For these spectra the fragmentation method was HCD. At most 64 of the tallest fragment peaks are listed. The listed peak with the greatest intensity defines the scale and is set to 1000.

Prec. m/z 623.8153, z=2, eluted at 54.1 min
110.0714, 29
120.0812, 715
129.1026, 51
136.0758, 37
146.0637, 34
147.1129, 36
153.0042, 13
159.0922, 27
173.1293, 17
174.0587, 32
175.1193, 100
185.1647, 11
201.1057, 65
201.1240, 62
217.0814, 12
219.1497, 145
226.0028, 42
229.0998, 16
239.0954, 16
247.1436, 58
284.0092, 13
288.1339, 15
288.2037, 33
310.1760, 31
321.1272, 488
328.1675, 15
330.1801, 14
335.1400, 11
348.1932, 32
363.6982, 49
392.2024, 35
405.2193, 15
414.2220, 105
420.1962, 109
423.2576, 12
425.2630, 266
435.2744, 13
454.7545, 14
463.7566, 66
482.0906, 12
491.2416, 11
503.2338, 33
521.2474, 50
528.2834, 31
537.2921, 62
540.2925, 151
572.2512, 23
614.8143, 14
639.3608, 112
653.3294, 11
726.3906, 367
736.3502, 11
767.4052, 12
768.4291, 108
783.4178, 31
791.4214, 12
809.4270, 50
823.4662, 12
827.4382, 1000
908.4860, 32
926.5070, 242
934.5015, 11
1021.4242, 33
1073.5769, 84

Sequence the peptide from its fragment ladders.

Precursor m/z 623.8153 at 2+ works out to 1245.616 Da neutral mass.

Reading the y ions from the C-terminus, with water plus a proton (19.018) as the start:
y1 175.1193: +156.1015 = R
y2 288.2037: +113.0844 = L/I
y3 425.2630: +137.0593 = H
y4 540.2925: +115.0295 = D
y5 639.3608: +99.0683 = V
y6 726.3906: +87.0298 = S
y7 827.4382: +101.0476 = T
y8 926.5070: +99.0688 = V
y9 1073.5769: +147.0699 = F
MH+ exceeds the last y ion by 173.05, corresponding to M with the terminal +42.01

b ladder from the N-terminus, baseline proton = 1.007:
b1 174.0587: +173.0514 = M with the terminal +42.01
b2 321.1272: +147.0685 = F
b3 420.1962: +99.0690 = V
b4 521.2474: +101.0512 = T

Matched to (+42.01)-MFVTSVDHLR, 1245.618 Da calc. Caveat: nothing in these steps tells L from I.

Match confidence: 0.99
Annotated peaks: [(827.4382, "y7+"), (120.0812, "imm. F"), (321.1272, "b2+"), (726.3906, "y6+"), (425.2630, "y3+"), (926.5070, "y8+"), (540.2925, "y4+"), (219.1497, "internal FV-CO"), (639.3608, "y5+"), (420.1962, "b3+"), (414.2220, "y7++"), (175.1193, "y1+"), (1073.5769, "y9+"), (463.7566, "y8++"), (201.1240, "internal VT"), (537.2921, "y9++"), (247.1436, "internal FV"), (521.2474, "b4+"), (809.4270, "y7-H2O+"), (363.6982, "y6++"), (392.2024, "a3+"), (146.0637, "a1+"), (288.2037, "y2+"), (503.2338, "b4-H2O+"), (348.1932, "internal FVT"), (174.0587, "b1+"), (528.2834, "y9-H2O++"), (110.0714, "imm. H"), (173.1293, "internal VT-CO"), (405.2193, "y7-H2O++"), (330.1801, "internal FVT-H2O"), (614.8143, "p-H2O++"), (454.7545, "y8-H2O++")]